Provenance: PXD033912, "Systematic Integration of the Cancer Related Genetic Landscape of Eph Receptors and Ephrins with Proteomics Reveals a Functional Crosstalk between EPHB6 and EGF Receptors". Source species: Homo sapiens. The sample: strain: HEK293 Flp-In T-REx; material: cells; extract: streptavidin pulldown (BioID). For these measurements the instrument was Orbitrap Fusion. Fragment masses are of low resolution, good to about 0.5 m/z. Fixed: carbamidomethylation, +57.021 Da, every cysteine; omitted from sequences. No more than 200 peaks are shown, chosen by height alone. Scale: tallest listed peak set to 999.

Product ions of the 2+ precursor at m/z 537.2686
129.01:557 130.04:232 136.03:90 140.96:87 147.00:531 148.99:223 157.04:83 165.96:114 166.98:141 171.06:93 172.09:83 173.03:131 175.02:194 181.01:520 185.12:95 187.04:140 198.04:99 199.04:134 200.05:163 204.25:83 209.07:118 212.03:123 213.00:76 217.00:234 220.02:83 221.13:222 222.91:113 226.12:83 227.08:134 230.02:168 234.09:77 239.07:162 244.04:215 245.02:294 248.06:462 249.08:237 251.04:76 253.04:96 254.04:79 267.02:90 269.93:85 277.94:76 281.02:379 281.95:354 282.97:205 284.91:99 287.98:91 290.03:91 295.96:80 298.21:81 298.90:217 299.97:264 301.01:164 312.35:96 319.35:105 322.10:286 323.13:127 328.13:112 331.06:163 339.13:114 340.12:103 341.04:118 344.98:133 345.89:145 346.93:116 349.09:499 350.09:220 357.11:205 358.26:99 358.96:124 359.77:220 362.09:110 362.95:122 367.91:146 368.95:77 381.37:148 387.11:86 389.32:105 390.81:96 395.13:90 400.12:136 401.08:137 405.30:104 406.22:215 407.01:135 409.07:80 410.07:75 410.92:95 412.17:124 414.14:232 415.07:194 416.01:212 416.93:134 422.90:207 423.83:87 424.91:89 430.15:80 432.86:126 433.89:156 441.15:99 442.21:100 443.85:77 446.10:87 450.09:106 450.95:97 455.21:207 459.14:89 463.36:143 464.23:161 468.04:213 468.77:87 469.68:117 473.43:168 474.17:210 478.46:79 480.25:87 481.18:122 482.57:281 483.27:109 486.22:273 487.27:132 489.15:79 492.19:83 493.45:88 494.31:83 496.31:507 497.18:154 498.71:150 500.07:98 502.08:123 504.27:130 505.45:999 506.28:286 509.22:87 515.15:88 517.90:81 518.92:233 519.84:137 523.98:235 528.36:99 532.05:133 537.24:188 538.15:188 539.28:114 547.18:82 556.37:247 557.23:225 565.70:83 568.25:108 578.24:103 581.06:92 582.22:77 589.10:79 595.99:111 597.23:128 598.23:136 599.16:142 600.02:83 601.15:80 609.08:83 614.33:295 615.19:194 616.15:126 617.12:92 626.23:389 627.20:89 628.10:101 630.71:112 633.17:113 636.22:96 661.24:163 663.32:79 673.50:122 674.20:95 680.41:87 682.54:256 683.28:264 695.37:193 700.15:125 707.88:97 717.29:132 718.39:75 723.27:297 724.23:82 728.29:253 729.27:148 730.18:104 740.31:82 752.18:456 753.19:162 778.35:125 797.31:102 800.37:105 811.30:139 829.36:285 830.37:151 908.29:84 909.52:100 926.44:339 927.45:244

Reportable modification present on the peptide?
Yes. What should be reported: oxidation on M1.

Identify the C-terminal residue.
Lysine (K).

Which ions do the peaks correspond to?
- 147.00: y1
- 248.06: y2
- 349.09: y3
- 486.22: y4
- 615.19: y5
- 728.29: y6
- 829.36: y7
- 926.44: y8
- 245.02: b2
- 459.14: b4
- 129.01: y1-H2O
- 441.15: b4-H2O
- 217.00: a2
- 528.36: prec-H2O++
- 729.27: y6 isotope
- 830.37: y7 isotope
- 927.45: y8 isotope

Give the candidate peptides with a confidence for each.
M[Oxidation]PTLEHTTK
Chance of being right: 0.99
Could also be: none

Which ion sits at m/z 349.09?
m/z 349.09 is y3: the last 3 residues (TTK), charge 1+.

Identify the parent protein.
Protein FAM83B (FAM83B, Q5T0W9), residues 481 to 489.